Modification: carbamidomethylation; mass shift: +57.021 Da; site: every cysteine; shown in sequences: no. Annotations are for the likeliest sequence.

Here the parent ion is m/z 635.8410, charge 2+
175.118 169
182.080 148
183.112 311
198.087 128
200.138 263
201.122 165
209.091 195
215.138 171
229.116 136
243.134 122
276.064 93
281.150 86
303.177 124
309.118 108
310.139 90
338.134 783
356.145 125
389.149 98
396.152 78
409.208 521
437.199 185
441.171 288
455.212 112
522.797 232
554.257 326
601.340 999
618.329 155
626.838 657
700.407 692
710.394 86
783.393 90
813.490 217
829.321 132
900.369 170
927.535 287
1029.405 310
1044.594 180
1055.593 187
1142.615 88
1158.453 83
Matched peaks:
ion	m/z
y1 +R	175.118
y2 +Q	303.177
y5 +GQI	601.340
y6 +V	700.407
y7 +L	813.490
y8 +N	927.535
y9 +Q	1055.593
y10 +S	1142.615
b2-18	198.087
b4-17	441.171
b5-17	554.257
prec-18^2	626.838
Proposed peptide: QSQNLVGQIQR, 99%
Error: -9.0 ppm
Bond coverage: 8 of 10
Residues whose order the peaks leave open: G7-I9

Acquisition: Material from Cricetulus griseus was analysed. The sample: strain: CHO-K1 (monoclonal antibody producing); material: cells; medium: SFM-II; treatment: temperature shift to 31 °C. The sample was digested using trypsin. Fragmentation was carried out by HCD, with Orbitrap Eclipse as the instrument.